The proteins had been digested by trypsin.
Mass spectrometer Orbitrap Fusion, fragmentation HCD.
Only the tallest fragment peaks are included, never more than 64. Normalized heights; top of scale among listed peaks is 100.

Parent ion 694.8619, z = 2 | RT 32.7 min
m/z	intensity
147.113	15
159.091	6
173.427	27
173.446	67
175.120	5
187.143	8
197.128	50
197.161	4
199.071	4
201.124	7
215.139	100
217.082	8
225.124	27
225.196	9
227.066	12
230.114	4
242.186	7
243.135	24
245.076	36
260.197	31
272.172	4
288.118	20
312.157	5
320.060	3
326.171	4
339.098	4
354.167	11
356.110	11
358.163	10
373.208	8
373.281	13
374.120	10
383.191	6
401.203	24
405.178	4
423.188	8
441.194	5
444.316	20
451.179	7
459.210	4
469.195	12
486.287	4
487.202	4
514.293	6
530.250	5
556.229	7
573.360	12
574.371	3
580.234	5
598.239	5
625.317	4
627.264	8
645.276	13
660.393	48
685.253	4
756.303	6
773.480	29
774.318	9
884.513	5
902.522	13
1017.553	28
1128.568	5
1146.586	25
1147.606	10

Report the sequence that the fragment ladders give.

The precursor appears at m/z 694.8619 with charge 2+; its neutral mass is 1387.709 Da.

y series from the C-terminal end, starting value H2O + H+ (19.018):
y1 147.113: +128.095 = K
y2 260.197: +113.084 = L/I
y3 373.281: +113.084 = L/I
y4 444.316: +71.035 = A
y5 573.360: +129.044 = E
y6 660.393: +87.033 = S
y7 773.480: +113.087 = L/I
y8 902.522: +129.042 = E
y9 1017.553: +115.031 = D
y10 1146.586: +129.033 = E
Step from the last y ion to MH+: 242.13 = maybe E + L/I, or K + N; order not shown

b series, N-terminal end first, starting from the mass of a proton (1.007):
b2 243.135: +242.128 = maybe E + L/I, or K + N; order not shown
b4 487.202: +244.067 = maybe D + E; order not shown

Result: <242.128>EDELSEALLK, incomplete where a mass is shown. Read L as L or I.

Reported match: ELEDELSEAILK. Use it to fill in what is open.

EL weighs 242.127, for the gap of 242.128.
The peptide's calculated mass is 1387.708 Da.

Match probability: 0.99
Peaks accounted for: y1 = 147.11 | y2 = 260.20 | y3 = 373.28 | y4 = 444.32 | y5 = 573.36 | y6 = 660.39 | y7 = 773.48 | y8 = 902.52 | y9 = 1017.55 | y10 = 1146.59 | b2 = 243.14 | b4 = 487.20 | y2-H2O = 242.19 | y8-H2O = 884.51 | y10-H2O = 1128.57 | b2-H2O = 225.12 | b3-H2O = 354.17 | b4-H2O = 469.20 | b5-H2O = 598.24 | a2 = 215.14 | a4 = 459.21 | internal-SE-H2O = 199.07 | internal-LS = 201.12 | internal-SE = 217.08 | internal-ED-H2O = 227.07 | internal-ED = 245.08 | internal-SEA = 288.12 | internal-EDE-H2O = 356.11 | internal-LED = 358.16 | internal-EDE = 374.12 | internal-LSEA = 401.20